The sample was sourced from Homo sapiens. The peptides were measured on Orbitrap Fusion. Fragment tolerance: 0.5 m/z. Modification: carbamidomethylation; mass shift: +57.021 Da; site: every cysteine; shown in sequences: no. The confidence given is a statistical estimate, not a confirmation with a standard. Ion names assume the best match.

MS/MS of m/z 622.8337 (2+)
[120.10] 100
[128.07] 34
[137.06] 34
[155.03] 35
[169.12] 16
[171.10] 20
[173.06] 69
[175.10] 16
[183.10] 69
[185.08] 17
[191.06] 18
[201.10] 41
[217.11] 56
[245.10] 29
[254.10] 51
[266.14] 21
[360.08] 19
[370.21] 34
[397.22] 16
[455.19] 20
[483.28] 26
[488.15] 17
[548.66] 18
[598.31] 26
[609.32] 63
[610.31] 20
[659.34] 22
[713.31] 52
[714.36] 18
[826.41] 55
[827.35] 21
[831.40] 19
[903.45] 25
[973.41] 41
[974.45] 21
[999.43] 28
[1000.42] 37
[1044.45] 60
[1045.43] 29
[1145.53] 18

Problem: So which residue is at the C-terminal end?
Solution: It is lysine (K).

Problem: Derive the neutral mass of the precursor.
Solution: Result 1243.653 Da; calc: (m/z − 1.00728) × 2.

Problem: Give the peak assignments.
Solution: 155.03 y1 +K[Label:13C(6)15N(2)], 370.21 y3 +SQ, 483.28 y4 +L, 598.31 y5 +D, 713.31 y6 +D, 826.41 y7 +L, 973.41 y8 +F, 1044.45 y9 +A, 1145.53 y10 +T, 201.10 b2 +VT, 137.06 y1-H2O, 266.14 y2-NH3, 183.10 b2-H2O, 254.10 b3-H2O, 173.06 a2, 120.10 F immonium, 714.36 y6 M+1, 827.35 y7 M+1, 974.45 y8 M+1, 1045.43 y9 M+1

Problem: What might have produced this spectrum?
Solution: VTAFLDDLSQK[Label:13C(6)15N(2)] (99%)

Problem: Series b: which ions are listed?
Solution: b2.

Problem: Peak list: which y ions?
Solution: y1, y3, y4, y5, y6, y7, y8, y9 and y10.

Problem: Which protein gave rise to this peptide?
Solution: Neurolysin, mitochondrial (NLN, Q9BYT8), residues 315 to 325.

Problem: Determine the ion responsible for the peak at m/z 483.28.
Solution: m/z 483.28 is due to y4, that is, the last 4 residues (LSQK), charge 1+.